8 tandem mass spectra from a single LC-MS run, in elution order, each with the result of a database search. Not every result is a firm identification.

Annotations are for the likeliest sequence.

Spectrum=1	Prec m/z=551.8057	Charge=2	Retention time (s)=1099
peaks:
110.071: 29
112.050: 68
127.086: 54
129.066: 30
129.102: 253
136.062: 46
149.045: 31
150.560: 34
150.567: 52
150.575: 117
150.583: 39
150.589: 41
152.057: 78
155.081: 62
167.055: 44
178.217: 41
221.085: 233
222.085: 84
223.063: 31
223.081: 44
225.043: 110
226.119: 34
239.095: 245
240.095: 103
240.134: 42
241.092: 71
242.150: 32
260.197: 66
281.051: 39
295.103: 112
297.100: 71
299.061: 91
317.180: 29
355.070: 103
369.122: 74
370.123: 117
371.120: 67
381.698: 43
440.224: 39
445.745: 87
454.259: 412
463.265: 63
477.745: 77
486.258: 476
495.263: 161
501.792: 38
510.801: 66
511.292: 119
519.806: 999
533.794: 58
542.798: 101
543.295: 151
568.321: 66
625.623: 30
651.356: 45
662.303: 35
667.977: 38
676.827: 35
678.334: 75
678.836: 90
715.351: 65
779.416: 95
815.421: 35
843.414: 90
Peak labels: 260.197 y2 +KL, 155.081 b2 +GP, 440.224 b4 +RE, 568.321 b5 +K, 715.351 b6 +M[Oxidation], 843.414 b7 +Q, 486.258 b8(2+) +K, 651.356 b6-CH4SO, 779.416 b7-CH4SO, 477.745 b8-NH3(2+), 127.086 a2, 815.421 a7, 519.806 p-CH4SO(2+), 542.798 p-H2O(2+), 543.295 p-NH3(2+)
Top candidate: GPREKM[Oxidation]QKL
How sure: 0.90
Other possibilities: nothing close
Modified residues: oxidation on M6
Share of listed intensity explained: 38%
Backbone bonds with an ion: 6 of 8
From protein: Sorting nexin-5 (SNX5, Q9Y5X3)
Protein's organism: Homo sapiens
Observed mass: 1101.597 Da
Order taken from the database: G1-P2, R3-E4

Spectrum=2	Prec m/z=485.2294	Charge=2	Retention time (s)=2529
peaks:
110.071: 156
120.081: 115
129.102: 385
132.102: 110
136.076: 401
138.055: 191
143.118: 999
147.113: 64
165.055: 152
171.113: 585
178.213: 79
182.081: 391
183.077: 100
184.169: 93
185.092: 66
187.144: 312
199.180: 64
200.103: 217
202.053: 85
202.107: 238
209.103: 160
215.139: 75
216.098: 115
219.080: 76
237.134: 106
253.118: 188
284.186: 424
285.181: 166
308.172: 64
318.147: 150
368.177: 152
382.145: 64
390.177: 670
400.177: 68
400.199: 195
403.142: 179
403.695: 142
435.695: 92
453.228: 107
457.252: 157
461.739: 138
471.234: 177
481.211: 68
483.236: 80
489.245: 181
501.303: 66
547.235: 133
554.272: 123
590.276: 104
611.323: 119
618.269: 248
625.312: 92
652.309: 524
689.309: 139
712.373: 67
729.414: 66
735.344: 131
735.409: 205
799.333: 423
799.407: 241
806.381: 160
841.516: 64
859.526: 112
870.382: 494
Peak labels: 182.081 y1 +Y, 253.118 y2 +A, 390.177 y3 +H, 489.245 y4 +V, 652.309 y5 +Y, 400.177 y6(2+) +M[Oxidation], 870.382 y7 +A, 435.695 y7(2+), 171.113 b2 +VA, 318.147 b3 +M[Oxidation], 481.211 b4 +Y, 471.234 y4-H2O, 735.344 y6-CH4SO, 368.177 y6-CH4SO(2+), 806.381 y7-CH4SO, 403.695 y7-CH4SO(2+), 143.118 a2, 453.228 p-CH4SO(2+), 209.103 int HA, 219.080 int AM[Oxidation], 237.134 int VH, 308.172 int VHA, 382.145 int AM[Oxidation]Y, 400.199 int YVH, 547.235 int M[Oxidation]YVH, 110.071 imm H, 136.076 imm Y
Top candidate: VAM[Oxidation]YVHAY
How sure: 0.99
Other possibilities: nothing close
Modified residues: oxidation on M3
Share of listed intensity explained: 54%
Backbone bonds with an ion: 7 of 7
From protein: Proteasome subunit alpha type-3 (PSMA3, P25788)
Protein's organism: Homo sapiens
Observed mass: 968.444 Da
Order taken from the database: none

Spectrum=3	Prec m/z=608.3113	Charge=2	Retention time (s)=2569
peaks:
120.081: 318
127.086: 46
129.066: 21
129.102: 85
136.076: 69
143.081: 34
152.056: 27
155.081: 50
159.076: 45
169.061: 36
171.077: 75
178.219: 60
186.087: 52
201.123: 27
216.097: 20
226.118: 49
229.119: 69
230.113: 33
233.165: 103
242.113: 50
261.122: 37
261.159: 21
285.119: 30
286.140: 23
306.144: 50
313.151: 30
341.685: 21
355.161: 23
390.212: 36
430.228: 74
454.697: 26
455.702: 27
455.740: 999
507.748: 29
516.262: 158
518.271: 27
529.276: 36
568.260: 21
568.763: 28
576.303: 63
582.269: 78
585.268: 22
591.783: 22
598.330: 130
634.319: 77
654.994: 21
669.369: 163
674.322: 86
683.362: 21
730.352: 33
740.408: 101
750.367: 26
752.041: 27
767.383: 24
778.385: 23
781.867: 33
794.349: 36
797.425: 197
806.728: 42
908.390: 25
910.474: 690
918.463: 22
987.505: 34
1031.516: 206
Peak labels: no assignments
Top candidate: no peptide assigned
Observed mass: 1214.608 Da

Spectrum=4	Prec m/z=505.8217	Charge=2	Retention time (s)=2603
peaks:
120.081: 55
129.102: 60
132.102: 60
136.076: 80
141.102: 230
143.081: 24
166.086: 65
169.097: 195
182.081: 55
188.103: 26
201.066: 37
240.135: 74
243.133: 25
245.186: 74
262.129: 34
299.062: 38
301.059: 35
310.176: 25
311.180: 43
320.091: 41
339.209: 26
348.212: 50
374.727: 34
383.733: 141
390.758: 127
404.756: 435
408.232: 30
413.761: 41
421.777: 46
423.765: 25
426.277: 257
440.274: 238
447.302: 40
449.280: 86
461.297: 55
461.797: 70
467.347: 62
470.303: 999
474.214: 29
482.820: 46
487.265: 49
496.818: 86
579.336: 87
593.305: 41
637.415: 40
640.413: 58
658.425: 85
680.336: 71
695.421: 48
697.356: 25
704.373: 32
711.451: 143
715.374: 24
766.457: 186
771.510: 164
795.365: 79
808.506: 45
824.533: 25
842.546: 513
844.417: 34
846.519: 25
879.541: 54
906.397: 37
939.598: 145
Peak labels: 132.102 y1 +L, 245.186 y2 +I, 658.425 y5 +RKE, 771.510 y6 +I, 842.546 y7 +A, 421.777 y7(2+), 939.598 y8 +P, 470.303 y8(2+), 169.097 b2 +AP, 240.135 b3 +A, 637.415 b6 +IRK, 766.457 b7 +E, 383.733 b7(2+), 879.541 b8 +I, 440.274 b8(2+), 640.413 y5-H2O, 824.533 y7-H2O, 461.297 y8-H2O(2+), 374.727 b7-H2O(2+), 141.102 a2, 496.818 p-H2O(2+), 243.133 int EI, 695.421 int PAIRKE
Top candidate: APAIRKEIL
How sure: 0.95
Other possibilities: nothing close
Modified residues: none
Share of listed intensity explained: 58%
Backbone bonds with an ion: 7 of 8
From protein: Phospholipid phosphatase 3 (PLPP3, O14495)
Protein's organism: Homo sapiens
Observed mass: 1009.629 Da
Order taken from the database: R5-K6

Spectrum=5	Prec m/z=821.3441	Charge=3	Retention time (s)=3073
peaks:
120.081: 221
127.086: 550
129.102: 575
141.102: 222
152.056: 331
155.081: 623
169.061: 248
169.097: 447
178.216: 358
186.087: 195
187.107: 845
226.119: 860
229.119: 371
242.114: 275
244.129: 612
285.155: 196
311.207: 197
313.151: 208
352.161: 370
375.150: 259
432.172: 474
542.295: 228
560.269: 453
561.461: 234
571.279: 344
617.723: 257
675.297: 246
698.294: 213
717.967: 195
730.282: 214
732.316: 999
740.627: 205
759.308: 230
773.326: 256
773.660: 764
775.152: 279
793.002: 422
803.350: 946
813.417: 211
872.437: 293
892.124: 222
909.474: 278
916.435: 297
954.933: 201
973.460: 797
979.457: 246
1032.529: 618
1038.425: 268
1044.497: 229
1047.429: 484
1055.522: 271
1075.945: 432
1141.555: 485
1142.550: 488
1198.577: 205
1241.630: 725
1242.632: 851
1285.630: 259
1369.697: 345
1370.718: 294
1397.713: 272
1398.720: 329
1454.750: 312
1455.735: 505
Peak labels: no assignments
Top candidate: unassigned
Observed mass: 2461.010 Da

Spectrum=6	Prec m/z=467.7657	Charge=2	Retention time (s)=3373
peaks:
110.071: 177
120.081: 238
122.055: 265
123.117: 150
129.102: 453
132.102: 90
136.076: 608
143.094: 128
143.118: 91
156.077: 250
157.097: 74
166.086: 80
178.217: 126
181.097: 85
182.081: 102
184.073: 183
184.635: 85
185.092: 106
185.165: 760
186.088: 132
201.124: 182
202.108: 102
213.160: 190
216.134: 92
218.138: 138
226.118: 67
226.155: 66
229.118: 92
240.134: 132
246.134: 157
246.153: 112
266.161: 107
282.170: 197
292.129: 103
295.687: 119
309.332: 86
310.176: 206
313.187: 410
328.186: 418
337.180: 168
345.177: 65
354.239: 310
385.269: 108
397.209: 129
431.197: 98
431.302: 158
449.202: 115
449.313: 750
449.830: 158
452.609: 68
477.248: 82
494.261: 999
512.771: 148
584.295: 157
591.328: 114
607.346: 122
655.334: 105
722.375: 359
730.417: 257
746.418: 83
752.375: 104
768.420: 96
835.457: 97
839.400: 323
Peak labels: 182.081 y1 +Y, 310.176 y2 +K, 397.209 y3 +S, 494.261 y4 +P, 607.346 y5 +I, 722.375 y6 +D, 835.457 y7 +L, 213.160 b2 +VL, 328.186 b3 +D, 185.165 a2, 313.187 int PSK, 136.076 imm Y
Top candidate: VLDIPSKY
How sure: 0.99
Other possibilities: nothing close
Modified residues: none
Share of listed intensity explained: 36%
Backbone bonds with an ion: 7 of 7
From protein: Lysine-specific demethylase 5A (KDM5A, P29375)
Protein's organism: Homo sapiens
Observed mass: 933.517 Da
Order taken from the database: none

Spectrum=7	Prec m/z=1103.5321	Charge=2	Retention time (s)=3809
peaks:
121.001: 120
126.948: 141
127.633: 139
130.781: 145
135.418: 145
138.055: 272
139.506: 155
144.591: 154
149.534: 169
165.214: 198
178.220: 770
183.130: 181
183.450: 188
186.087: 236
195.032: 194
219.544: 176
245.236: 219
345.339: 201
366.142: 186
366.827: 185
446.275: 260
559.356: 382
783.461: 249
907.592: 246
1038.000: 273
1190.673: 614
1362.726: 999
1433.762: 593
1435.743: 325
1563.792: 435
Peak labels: no assignments
Top candidate: none found
Observed mass: 2205.050 Da

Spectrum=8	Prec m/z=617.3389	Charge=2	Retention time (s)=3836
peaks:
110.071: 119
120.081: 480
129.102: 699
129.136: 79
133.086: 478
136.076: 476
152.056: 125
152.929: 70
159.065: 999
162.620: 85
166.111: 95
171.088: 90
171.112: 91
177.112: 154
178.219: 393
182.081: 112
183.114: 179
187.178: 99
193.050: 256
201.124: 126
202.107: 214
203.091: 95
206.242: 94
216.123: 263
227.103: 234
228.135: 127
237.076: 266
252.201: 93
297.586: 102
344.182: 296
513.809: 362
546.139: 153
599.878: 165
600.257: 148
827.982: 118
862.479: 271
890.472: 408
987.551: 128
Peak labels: no assignments
Top candidate: unassigned
Observed mass: 1232.663 Da

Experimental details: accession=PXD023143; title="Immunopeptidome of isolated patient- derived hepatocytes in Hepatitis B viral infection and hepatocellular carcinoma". Taxon: Homo sapiens. Experimental condition: extract: HLA-I bound peptides (immunoprecipitation). No digest: the peptides were measured without adding a protease. MS/MS on Orbitrap Fusion Lumos, fragmentation by HCD.